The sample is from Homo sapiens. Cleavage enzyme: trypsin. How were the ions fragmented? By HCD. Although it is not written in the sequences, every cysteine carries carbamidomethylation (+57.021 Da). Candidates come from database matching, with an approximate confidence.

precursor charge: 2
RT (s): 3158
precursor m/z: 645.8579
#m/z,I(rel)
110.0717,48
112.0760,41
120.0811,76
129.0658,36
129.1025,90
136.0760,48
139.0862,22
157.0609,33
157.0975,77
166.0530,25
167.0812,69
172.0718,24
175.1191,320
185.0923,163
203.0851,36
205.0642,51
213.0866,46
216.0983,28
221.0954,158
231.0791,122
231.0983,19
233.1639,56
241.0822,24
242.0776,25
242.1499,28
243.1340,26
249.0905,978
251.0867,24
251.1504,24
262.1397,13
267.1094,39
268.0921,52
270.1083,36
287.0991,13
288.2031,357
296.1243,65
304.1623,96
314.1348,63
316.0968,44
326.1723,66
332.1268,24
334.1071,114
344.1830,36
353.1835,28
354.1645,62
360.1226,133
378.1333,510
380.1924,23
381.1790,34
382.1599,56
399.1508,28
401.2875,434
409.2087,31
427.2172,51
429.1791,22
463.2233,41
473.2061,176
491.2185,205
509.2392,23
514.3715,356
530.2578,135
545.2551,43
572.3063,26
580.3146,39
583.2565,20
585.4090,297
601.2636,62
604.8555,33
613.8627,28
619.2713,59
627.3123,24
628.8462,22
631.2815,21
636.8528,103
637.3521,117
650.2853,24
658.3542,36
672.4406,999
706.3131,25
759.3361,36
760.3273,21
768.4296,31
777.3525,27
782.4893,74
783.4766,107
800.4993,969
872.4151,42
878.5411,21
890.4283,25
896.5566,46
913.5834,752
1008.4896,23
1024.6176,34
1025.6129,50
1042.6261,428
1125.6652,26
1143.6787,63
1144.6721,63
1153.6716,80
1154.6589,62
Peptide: M(+15.99)TELQSALLLR (confidence 99%)
Mods: oxidation on M1
Molecular formula: C55H99N15O18S
Bonds covered: 10 of 10
Source protein: Ubiquitin-conjugating enzyme E2 G1 (UBE2G1, P62253)
Location: 1-11
Taxon: Homo sapiens
Observed mass: 1289.701 Da
What each peak is:
672.4406,y6
249.0905,b2
800.4993,y7
913.5834,y8
378.1333,b3
401.2875,y3
1042.6261,y9
288.2031,y2
514.3715,y4
175.1191,y1
585.4090,y5
491.2185,b4
473.2061,b4-H2O
185.0923,b2-CH4SO
221.0954,a2
360.1226,b3-H2O
231.0791,b2-H2O
637.3521,p-H2O 2+ 13C
783.4766,y7-NH3
636.8528,p-H2O 2+
782.4893,y7-H2O
326.1723,TEL-H2O internal
314.1348,b3-CH4SO
1144.6721,y10 13C
1143.6787,y10
601.2636,b5-H2O
619.2713,b5
427.2172,b4-CH4SO
213.0866,TE-H2O internal
896.5566,y8-NH3
872.4151,b8-H2O
463.2233,a4
344.1830,TEL internal
759.3361,b7-H2O
1024.6176,y9-H2O
242.1499,LQ internal
613.8627,p-CH4SO 2+
216.0983,QS internal
777.3525,b7
1125.6652,y10-H2O
243.1340,EL internal
890.4283,b8
706.3131,b6
231.0983,TE internal